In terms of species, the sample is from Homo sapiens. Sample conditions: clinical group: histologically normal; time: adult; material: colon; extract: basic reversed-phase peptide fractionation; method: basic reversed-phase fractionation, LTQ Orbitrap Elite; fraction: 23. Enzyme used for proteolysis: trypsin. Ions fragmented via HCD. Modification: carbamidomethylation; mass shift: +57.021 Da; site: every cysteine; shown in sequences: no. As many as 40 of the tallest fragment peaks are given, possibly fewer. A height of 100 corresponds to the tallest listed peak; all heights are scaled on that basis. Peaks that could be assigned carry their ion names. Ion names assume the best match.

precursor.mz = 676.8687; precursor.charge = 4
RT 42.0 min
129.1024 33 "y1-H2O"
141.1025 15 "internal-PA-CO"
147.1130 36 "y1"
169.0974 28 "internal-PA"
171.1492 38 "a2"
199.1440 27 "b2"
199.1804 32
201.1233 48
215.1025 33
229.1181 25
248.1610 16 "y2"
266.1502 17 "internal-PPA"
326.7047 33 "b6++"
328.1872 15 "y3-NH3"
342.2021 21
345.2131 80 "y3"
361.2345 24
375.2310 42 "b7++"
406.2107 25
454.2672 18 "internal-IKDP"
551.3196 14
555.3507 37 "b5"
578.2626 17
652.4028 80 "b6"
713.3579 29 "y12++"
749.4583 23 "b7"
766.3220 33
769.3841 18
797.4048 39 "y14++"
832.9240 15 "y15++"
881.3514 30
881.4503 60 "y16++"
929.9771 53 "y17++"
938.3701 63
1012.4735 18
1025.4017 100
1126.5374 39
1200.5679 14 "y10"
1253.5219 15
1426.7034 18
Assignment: VVIKDPPPPPAPAPKEEEEEPLPTK (prob. 0.99)
Modifications: none; Elemental formula: C124H198N28O39; Protein's organism: Homo sapiens; Neutral mass: 2703.446 Da